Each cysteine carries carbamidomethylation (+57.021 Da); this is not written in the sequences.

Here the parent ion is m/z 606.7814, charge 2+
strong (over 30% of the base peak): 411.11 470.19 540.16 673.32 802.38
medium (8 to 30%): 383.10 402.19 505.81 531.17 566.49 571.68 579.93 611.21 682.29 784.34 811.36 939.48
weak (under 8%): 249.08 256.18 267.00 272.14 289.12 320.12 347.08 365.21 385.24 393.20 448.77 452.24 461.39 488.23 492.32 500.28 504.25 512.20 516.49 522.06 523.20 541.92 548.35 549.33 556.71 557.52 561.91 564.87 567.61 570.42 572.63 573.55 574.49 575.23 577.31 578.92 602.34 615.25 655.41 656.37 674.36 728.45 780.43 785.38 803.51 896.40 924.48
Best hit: (+27.99)-SSAHEAAELNR (prob. 0.70) / S(+27.99)SAHEAAELNR (prob. 0.15)
The doubt is over which residue is modified.
Measured neutral mass: 1211.548 Da
Fragment ions for the first candidate: [(289.12, "y2+ +NR"), (402.19, "y3+ +L"), (531.17, "y4+ +E"), (602.34, "y5+ +A"), (673.32, "y6+ +A"), (802.38, "y7+ +E"), (939.48, "y8+ +H"), (470.19, "y8++"), (505.81, "y9++ +A"), (411.11, "b4+"), (540.16, "b5+ +E"), (611.21, "b6+ +A"), (682.29, "b7+ +A"), (811.36, "b8+ +E"), (924.48, "b9+ +L"), (272.14, "y2-NH3+"), (385.24, "y3-NH3+"), (655.41, "y6-H2O+"), (656.37, "y6-NH3+"), (784.34, "y7-H2O+"), (383.10, "a4+"), (512.20, "a5+"), (896.40, "a9+"), (674.36, "y6+ iso1"), (803.51, "y7+ iso1")]

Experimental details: Species in the dataset: Mus musculus and Rattus norvegicus. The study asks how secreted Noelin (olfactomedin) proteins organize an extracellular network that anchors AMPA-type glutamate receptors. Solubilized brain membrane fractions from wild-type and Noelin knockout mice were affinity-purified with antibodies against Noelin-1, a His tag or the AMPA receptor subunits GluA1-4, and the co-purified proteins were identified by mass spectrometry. Sample conditions: method: Orbitrap Elite, nanoLC-MS/MS, CID top-10, positive; genotype: wild type; treatment: affinity purification with anti-GluA1-4 antibody mix. Protease used: trypsin. How were the ions fragmented? By CID. Low-resolution MS/MS; allow 0.5 m/z on fragment masses.